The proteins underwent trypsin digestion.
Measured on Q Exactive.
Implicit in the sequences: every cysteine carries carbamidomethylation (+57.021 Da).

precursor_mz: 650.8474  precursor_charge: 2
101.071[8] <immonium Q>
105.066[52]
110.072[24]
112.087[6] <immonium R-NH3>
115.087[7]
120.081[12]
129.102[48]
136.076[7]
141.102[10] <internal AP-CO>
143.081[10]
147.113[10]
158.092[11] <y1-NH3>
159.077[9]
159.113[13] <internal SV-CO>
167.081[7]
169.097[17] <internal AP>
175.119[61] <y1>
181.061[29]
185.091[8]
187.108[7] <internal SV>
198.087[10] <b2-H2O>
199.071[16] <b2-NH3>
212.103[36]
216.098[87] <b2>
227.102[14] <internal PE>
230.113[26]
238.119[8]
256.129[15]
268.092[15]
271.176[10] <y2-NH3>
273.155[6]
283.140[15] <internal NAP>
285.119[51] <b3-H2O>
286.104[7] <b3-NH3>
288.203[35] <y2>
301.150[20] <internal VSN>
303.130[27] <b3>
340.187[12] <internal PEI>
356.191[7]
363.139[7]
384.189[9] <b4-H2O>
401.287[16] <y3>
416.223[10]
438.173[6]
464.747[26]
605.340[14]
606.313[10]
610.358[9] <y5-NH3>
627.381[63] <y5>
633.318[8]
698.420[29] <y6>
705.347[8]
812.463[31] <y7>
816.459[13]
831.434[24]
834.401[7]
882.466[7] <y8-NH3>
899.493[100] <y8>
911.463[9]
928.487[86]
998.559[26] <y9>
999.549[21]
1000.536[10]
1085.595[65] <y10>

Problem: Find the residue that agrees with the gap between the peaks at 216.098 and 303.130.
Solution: The two peaks differ by 87.032; this matches serine (S), residue mass 87.032.

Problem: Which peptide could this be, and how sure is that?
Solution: SQSVSNAPEIIR
Certainty: very strong

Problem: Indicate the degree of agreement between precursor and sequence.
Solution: The mass error is +1.5 ppm, as the calculated m/z is 650.8464.

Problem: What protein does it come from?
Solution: Acetyl-CoA hydrolase (acu-8, P15937), residues 353 to 364.

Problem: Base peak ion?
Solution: Peak at m/z 899.493, assigned y8: the last 8 residues (SNAPEIIR), charge 1+.

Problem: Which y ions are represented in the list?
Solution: y1, y2, y3, y5, y6, y7, y8, y9 and y10.